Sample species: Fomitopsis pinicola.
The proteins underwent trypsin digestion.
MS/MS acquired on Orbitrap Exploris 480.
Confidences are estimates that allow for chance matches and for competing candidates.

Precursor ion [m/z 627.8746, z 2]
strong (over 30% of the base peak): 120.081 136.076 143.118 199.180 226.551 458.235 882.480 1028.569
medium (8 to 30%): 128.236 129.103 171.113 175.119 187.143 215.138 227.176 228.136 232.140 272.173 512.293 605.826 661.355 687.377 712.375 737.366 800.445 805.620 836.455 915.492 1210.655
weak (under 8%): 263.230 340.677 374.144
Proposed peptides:
  LLIDLSQSIPR (confidence 0.99)
Mods: none
Chemical formula: C56H99N15O17
Monoisotopic mass: 1253.7343 Da
Mass error: +0.2 ppm
Matched intensity: 22%
Bonds covered: 5 of 10
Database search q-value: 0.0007
Order taken from the database: D4-L5, S6-I9
Matched peaks: 175.12 y1, 199.18 a2, 227.18 b2, 272.17 y2, 687.38 y6, 915.49 y8, 1028.57 y9
Likely co-fragmented peptide: GLLNFQGTGIGIAELSHR, 3+, precursor 628.34. Ions: 171.11 b2, 512.29 y4, 712.38 y6, 882.48 y8, 1210.66 y12